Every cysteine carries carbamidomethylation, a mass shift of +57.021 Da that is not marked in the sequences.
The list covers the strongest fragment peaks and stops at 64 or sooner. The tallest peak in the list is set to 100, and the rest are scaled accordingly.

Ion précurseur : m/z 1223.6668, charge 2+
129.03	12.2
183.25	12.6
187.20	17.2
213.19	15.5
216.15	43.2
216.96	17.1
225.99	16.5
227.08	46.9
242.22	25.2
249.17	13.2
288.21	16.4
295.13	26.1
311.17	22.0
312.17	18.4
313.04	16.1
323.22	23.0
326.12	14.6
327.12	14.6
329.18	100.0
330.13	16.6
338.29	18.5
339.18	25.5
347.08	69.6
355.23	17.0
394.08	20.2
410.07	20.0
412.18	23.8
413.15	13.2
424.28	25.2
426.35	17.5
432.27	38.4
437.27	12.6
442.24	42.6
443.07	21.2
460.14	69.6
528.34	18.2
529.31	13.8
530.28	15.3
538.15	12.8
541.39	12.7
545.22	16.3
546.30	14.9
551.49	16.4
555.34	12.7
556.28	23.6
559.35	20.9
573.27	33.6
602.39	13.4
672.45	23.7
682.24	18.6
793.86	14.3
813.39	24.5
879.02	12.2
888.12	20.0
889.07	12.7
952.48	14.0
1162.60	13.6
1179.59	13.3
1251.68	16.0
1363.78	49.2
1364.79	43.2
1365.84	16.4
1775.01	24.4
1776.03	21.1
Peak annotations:
530.28 → y5
813.39 → y7 +PW
1179.59 → y10 +PLR
1363.78 → y12 +PS
1775.01 → y17
888.12 → y17²⁺
347.08 → b3 +MSQ
460.14 → b4 +L
573.27 → b5 +L
672.45 → b6 +V
129.03 → y1-H2O
952.48 → y8-NH3
329.18 → b3-H2O
442.24 → b4-H2O
555.34 → b5-H2O
556.28 → b5-NH3
432.27 → a4
545.22 → a5
1162.60 → b12-H2O or y10-NH3
1776.03 → y17 M+1
Leading candidate: MSQLLVPGASVPSPLRPWGPQTK, strong, 90%
Modified residues: none; Theoretical neutral mass: 2445.3202 Da; Matched intensity: 43%; Backbone bonds with an ion: 8 of 22; Organism: Rattus norvegicus; Neutral mass: 2445.319 Da; Order taken from the database: M1-Q3, P7-V11, P12-S13, P14-R16, P17-W18, G19-K23

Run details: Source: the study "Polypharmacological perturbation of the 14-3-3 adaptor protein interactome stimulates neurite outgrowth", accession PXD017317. The origin of the sample is Rattus norvegicus. Conditions of this sample: material: cortical neuron lysate; time: 7 days in vitro; extract: GST-14-3-3 epsilon pull-down. Proteolytic enzyme: trypsin. The mass spectrometer was Orbitrap Fusion. The fragment scans are low resolution (about ±0.5 m/z).